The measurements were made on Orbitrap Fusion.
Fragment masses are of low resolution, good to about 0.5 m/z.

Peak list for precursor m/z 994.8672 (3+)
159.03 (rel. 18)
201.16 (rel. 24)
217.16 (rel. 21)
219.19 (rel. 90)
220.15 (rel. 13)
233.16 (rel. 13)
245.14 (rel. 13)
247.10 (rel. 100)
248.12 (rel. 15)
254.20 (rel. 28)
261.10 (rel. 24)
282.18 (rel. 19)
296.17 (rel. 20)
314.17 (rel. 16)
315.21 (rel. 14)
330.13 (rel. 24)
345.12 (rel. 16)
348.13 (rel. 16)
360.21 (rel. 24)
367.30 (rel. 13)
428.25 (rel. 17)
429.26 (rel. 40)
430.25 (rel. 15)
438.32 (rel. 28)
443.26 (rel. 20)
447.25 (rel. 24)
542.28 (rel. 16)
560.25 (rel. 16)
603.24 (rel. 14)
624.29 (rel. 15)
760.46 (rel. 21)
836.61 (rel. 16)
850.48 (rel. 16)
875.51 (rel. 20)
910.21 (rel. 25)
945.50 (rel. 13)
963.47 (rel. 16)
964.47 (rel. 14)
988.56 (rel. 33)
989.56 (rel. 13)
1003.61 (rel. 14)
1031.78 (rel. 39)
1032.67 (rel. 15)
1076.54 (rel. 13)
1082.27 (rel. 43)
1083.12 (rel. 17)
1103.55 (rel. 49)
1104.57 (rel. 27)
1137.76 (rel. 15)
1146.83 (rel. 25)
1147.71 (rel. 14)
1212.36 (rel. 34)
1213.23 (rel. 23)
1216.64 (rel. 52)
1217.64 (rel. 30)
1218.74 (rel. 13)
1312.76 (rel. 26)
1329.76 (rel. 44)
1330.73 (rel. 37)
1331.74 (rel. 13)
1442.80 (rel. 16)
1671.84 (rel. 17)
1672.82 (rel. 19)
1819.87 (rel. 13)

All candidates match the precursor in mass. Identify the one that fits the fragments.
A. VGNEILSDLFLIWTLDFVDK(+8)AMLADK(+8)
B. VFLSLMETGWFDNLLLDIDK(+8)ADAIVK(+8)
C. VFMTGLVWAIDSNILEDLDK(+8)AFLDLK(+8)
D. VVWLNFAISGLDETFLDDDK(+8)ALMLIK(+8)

It is B, VFLSLMETGWFDNLLLDIDK(+8)ADAIVK(+8). Ion types: b and y; matched: 0 for A, 23 for B, 4 for C and 0 for D.

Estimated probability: 0.99
Explained peaks: {"immonium W": 159.03, "a2": 219.19, "b2": 247.10, "y2": 254.20, "b3": 360.21, "y3": 367.30, "b4-18": 429.26, "b4-18 13C": 430.25, "y4": 438.32, "b4": 447.25, "b5-18": 542.28, "b5": 560.25, "y6": 624.29, "y7": 760.46, "y15(2+)": 836.61, "y8": 875.51, "y16(2+)": 910.21, "y9": 988.56, "y9 13C": 989.56, "y18(2+)": 1031.78, "y19(2+)": 1082.27, "y10": 1103.55, "y10 13C": 1104.57, "y20-18(2+)": 1137.76, "y20(2+)": 1146.83, "y21(2+)": 1212.36, "y11": 1216.64, "y11 13C": 1217.64, "y12": 1329.76, "y12 13C": 1330.73, "y15": 1671.84, "y15 13C": 1672.82}